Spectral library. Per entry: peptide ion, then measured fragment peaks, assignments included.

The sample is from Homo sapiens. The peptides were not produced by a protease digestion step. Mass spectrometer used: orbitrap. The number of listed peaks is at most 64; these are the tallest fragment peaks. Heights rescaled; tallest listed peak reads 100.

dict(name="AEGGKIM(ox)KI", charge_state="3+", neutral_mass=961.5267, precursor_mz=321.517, msms=[
    (129.103, 100),
    (86.097, 86, "imm(L/I)"),
    (173.093, 84, "a_2"),
    (244.155, 73),
    (262.166, 66),
    (259.911, 64),
    (762.455, 57, "y_7"),
    (102.056, 56, "imm(E)"),
    (104.071, 54),
    (643.360, 45),
    (209.079, 42),
    (261.890, 39),
    (698.458, 36, "y_7-CH4SO"),
    (84.082, 32, "imm(K-NH3)"),
    (221.070, 31),
    (649.365, 29),
    (678.394, 25),
    (155.082, 24),
    (279.902, 24),
    (809.492, 23),
    (201.088, 20, "b_2"),
    (245.070, 19),
    (567.362, 18),
    (263.905, 18),
    (132.102, 17, "y_1"),
    (260.197, 16, "y_2"),
    (181.933, 15),
    (84.045, 14, "imm(E-H2O)"),
    (303.046, 13),
    (139.125, 13),
    (216.883, 12),
    (207.950, 11),
    (439.266, 11),
    (122.082, 11),
    (550.298, 11),
    (203.060, 11),
    (380.703, 11),
    (407.233, 11, "y_3"),
    (356.228, 10, "int. GGKI"),
    (136.074, 10),
    (186.124, 10),
    (243.971, 9),
    (520.316, 9, "y_4"),
    (467.261, 9),
    (276.138, 9),
    (212.140, 9),
    (437.248, 9, "y_8-H2O++"),
    (158.060, 9),
    (203.938, 9),
    (72.082, 8),
    (503.264, 8),
    (263.080, 8),
    (120.082, 8),
    (353.220, 7, "y_6++"),
    (324.709, 7, "y_5++"),
    (275.043, 6),
    (183.912, 6),
    (222.019, 6),
    (339.069, 6),
    (283.044, 6),
    (201.923, 6),
    (285.927, 5),
    (199.943, 5),
    (585.369, 5)
])
Assignment confidence: 0.99

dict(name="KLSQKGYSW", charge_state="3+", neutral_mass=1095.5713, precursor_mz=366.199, msms=[
    (84.082, 100, "imm(K-NH3)"),
    (188.071, 90),
    (129.103, 62),
    (159.092, 59, "imm(W)"),
    (130.066, 49),
    (86.097, 37, "imm(L/I)"),
    (136.076, 34, "imm(Y)"),
    (205.097, 22, "y_1"),
    (1033.549, 21),
    (864.496, 15),
    (110.072, 11),
    (146.061, 11),
    (193.097, 11),
    (197.165, 10),
    (777.461, 10),
    (922.479, 10),
    (1015.523, 9),
    (120.081, 8),
    (760.435, 7),
    (405.202, 6),
    (132.081, 6),
    (240.136, 6),
    (187.087, 6, "y_1-H2O"),
    (292.131, 6, "y_2"),
    (216.098, 6),
    (170.060, 5),
    (847.473, 5),
    (242.186, 5, "b_2"),
    (84.045, 5, "imm(Q-NH3)"),
    (564.282, 5),
    (221.095, 5),
    (101.072, 5, "imm(Q)"),
    (950.556, 5),
    (457.278, 4, "b_4"),
    (246.124, 4),
    (874.479, 4, "b_8-H2O"),
    (651.315, 4),
    (171.114, 4),
    (153.103, 4),
    (101.108, 4, "a_1"),
    (418.212, 4),
    (160.076, 4),
    (225.160, 4, "b_2-NH3"),
    (440.252, 4, "b_4-NH3"),
    (536.284, 3),
    (466.211, 3),
    (327.168, 3),
    (697.350, 3),
    (474.304, 3),
    (677.366, 3),
    (453.235, 3),
    (224.176, 3, "b_2-H2O"),
    (132.102, 3),
    (511.255, 3),
    (107.050, 3),
    (585.373, 3, "b_5"),
    (350.864, 3),
    (308.124, 3, "int. GYS"),
    (346.248, 3),
    (649.369, 3),
    (276.165, 3),
    (334.187, 2),
    (211.087, 2),
    (633.299, 2)
])
Assignment confidence: 0.99